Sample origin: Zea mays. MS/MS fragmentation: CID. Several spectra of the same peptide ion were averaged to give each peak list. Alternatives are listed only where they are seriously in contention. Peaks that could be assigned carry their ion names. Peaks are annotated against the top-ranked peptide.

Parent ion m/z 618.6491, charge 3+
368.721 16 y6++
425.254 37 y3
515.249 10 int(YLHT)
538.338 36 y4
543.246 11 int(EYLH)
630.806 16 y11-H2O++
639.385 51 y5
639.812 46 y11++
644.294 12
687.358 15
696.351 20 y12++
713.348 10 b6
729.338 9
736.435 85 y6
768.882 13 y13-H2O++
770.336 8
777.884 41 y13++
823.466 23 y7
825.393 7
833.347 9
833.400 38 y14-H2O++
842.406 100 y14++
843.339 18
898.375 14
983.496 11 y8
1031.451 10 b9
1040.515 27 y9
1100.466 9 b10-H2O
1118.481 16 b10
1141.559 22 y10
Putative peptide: GIEYLHTGC[Carbamidomethyl]SPTIIHR [99%]
Modifications: carbamidomethylation on C9
Formula: C81H128N24O24S
Calculated monoisotopic mass: 1852.9254 Da